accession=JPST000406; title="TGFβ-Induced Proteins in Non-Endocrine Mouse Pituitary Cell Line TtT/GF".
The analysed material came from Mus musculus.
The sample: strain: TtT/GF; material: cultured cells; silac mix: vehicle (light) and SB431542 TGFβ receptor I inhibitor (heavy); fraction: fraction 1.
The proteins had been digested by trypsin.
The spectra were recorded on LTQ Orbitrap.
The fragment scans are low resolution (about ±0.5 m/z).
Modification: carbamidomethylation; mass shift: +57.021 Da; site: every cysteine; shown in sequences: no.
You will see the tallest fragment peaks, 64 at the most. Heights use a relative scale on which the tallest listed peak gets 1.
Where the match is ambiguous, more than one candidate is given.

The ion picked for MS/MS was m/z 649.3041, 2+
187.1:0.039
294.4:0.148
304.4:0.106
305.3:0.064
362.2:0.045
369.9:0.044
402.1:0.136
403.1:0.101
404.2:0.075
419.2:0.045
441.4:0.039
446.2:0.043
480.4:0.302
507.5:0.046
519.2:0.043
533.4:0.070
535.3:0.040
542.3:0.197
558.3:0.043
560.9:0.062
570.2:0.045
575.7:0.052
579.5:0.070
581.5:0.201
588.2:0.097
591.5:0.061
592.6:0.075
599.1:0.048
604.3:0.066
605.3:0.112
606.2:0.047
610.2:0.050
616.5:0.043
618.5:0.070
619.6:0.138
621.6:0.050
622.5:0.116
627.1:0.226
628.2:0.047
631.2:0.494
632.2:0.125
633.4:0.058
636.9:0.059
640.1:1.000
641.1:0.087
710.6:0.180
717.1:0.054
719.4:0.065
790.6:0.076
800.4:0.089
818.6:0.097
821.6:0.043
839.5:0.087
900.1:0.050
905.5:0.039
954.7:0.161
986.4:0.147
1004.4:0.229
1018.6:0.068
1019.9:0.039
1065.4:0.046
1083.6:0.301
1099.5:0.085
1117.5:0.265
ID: DVEDEETWIR[+6.0201], secure, 99%
Modified residues: a heavy SILAC label on R10
Error: +0.5 ppm
Backbone bonds with an ion: 8 of 9
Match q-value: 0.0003
Protein match: Spectrin alpha chain, non-erythrocytic 1 (Sptan1, P16546)
Protein positions: 792-801
Observed mass: 1296.594 Da
Labelled peaks: [(187.1, "a2"), (294.4, "y2"), (441.4, "b4-H2O"), (480.4, "y3"), (542.3, "y8 2+"), (570.2, "b5-H2O"), (581.5, "y4"), (588.2, "b5"), (640.1, "parent-H2O 2+"), (710.6, "y5"), (800.4, "b7-H2O"), (818.6, "b7"), (821.6, "y6-H2O"), (839.5, "y6"), (954.7, "y7"), (986.4, "b8-H2O"), (1004.4, "b8"), (1083.6, "y8"), (1099.5, "b9-H2O"), (1117.5, "b9")]